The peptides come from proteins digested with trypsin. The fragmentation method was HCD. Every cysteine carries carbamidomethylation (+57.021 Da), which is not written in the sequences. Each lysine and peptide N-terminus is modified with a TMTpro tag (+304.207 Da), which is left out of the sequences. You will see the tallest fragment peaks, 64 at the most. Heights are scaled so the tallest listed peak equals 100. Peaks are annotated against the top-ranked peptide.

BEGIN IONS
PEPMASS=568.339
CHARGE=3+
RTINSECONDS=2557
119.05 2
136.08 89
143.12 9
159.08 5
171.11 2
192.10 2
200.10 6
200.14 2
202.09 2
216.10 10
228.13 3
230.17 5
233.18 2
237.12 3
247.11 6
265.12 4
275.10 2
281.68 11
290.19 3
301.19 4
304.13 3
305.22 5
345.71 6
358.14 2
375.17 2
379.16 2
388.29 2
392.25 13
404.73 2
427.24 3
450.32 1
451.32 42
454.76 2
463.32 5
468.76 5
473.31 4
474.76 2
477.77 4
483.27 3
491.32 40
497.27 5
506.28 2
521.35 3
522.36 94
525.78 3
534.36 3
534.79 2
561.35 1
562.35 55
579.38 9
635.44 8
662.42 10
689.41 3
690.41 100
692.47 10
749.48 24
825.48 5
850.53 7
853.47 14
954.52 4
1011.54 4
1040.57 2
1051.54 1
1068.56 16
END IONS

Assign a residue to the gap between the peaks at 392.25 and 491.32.
The spacing comes out at 99.07. That corresponds to valine (V), residue mass 99.07.

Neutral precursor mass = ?
With 1.00728 as the proton mass, (m/z − 1.00728) × 3 = 1701.995 Da.

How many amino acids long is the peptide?
11 residues in total.

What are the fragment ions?
451.32: y1
522.36: y2
635.44: y3
692.47: y4
749.48: y5
850.53: y6
392.25: b1
491.32: b2
562.35: b3
690.41: b4
853.47: b5
954.52: b6
1011.54: b7
1068.56: b8
473.31: b2-H2O
1051.54: b8-NH3
463.32: a2
534.36: a3
662.42: a4
825.48: a5
1040.57: a8
143.12: internal VA-CO
159.08: internal TG
171.11: internal VA
200.10: internal AQ
216.10: internal TGG
228.13: internal GGI
237.12: internal YT-CO
247.11: internal YT-H2O
265.12: internal YT
379.16: internal YTGG
136.08: imm. Y
305.22: cleaved tag

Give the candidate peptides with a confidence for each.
{"SVAQYTGGIAK": "99%"}

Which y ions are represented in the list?
y1, y2, y3, y4, y5 and y6.